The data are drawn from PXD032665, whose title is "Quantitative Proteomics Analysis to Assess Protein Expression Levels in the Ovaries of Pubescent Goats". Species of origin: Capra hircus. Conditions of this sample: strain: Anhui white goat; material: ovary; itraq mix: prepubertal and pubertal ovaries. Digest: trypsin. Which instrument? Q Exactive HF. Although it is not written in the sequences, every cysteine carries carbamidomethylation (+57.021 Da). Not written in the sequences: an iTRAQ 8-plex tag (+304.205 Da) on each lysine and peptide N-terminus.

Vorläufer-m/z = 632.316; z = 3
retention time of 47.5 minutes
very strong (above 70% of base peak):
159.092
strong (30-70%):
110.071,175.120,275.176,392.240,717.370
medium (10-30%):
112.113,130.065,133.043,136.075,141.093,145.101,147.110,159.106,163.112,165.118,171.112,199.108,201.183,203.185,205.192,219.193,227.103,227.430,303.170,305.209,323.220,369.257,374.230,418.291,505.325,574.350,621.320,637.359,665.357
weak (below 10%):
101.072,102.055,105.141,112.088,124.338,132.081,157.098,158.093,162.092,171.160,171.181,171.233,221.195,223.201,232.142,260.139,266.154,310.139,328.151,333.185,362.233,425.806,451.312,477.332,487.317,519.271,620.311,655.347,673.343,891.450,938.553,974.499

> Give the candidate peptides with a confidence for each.
1. SLCPETWPTWTGR 0.99

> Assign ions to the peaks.
175.120 = y1+, 232.142 = y2+, 333.185 = y3+, 519.271 = y4+, 260.139 = y4++, 620.311 = y5+, 717.370 = y6+, 392.240 = b1+, 505.325 = b2+, 665.357 = b3+, 891.450 = b5+, 158.093 = y1-NH3+, 487.317 = b2-H2O+, 974.499 = b6-H2O+, 477.332 = a2+, 637.359 = a3+, 310.139 = internal PET-H2O, 328.151 = internal PET, 102.055 = imm(E), 112.088 = imm(R-NH3), 133.043 = imm(C(cam)), 159.092 = imm(W), 305.209 = whole tag